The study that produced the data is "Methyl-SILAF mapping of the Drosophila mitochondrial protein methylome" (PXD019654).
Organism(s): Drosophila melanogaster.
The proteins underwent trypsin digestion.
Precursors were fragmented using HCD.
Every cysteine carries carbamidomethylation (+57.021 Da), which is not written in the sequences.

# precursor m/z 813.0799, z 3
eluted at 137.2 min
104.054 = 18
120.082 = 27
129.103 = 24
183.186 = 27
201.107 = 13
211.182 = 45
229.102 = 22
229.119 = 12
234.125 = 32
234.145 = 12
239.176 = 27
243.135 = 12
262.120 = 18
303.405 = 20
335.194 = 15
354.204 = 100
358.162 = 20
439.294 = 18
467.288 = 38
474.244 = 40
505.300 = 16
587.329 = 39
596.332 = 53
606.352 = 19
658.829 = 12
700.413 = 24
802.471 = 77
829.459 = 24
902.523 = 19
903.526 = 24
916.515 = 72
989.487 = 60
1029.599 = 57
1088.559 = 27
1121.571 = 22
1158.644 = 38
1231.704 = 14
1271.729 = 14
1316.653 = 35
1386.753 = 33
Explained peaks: 989.487 [y(8)+] | 474.244 [y(4)+] | 587.329 [y(5)+] | 1316.653 [y(11)+] | 120.082 [imm(F)] | 1088.559 [y(9)+] | 700.413 [y(6)+] | 829.459 [y(7)+] | 1121.571 [b(10)+] | 104.054 [imm(M)] | 658.829 [y(11)++]
Call: FKVSEANITMPMVCELLNQGR [90%]
Mods: only the fixed ones
Calculated mass: 2436.1964 Da
Precursor error: +8.8 ppm
Intensity explained: 27%
Bonds covered: 7 of 20
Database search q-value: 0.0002
Taxon: Drosophila melanogaster
Observed mass: 2436.218 Da
Residues the ladder does not order: F1-M10, P11-M12, N18-R21